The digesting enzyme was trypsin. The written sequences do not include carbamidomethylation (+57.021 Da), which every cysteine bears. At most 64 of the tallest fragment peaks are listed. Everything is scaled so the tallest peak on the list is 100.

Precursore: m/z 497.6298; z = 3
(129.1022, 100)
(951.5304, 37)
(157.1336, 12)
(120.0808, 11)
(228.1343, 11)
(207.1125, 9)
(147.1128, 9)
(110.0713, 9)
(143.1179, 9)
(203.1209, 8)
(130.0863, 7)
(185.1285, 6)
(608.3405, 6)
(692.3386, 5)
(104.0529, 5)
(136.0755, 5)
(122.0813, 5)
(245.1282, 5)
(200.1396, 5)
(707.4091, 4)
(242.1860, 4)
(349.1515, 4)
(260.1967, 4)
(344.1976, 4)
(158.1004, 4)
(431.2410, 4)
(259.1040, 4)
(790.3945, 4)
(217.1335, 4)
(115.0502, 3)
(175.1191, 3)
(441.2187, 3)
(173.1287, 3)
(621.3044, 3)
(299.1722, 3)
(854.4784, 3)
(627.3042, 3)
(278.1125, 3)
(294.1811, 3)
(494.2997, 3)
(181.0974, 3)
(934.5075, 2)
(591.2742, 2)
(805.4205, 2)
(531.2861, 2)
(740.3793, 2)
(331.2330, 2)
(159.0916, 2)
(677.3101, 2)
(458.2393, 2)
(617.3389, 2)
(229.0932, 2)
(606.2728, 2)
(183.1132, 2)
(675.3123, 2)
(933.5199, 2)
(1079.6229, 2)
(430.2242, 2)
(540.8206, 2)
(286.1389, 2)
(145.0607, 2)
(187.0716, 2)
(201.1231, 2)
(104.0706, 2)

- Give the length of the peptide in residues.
  Its length is 14 residues.

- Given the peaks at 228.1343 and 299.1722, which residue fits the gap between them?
  The interval measures 71.0379 and matches alanine (A), residue mass 71.0371.

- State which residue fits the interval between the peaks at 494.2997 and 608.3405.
  A residue mass of 114.0429, that of asparagine (N), matches the observed gap of 114.0408.

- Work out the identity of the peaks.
  147.1128 [y1], 260.1967 [y2], 331.2330 [y3], 494.2997 [y4], 608.3405 [y5], 707.4091 [y6], 854.4784 [y7], 951.5304 [y8], 1079.6229 [y9], 115.0502 [b2], 228.1343 [b3], 299.1722 [b4], 129.1022 [y1-18], 130.0863 [y1-17], 242.1860 [y2-18], 934.5075 [y8-17], 200.1396 [a3], 344.1976 [internal PFV], 349.1515 [internal NYA], 458.2393 [internal PFVN], 621.3044 [internal PFVNY], 692.3386 [internal PFVNYA], 120.0808 [Imm-F], 136.0755 [Imm-Y]

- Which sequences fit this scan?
  GGIAIKPFVNYAIK
Confidence: very strong, 99%
Competing matches: none

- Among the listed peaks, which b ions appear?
  b2, b3 and b4.

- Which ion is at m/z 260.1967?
  The peak at m/z 260.1967 belongs to y2, i.e. the last 2 residues (IK), charge 1+.

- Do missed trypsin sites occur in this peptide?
  No missed sites.

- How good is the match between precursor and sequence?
  That is an error of +1.3 ppm, since the calculated m/z is 497.6292.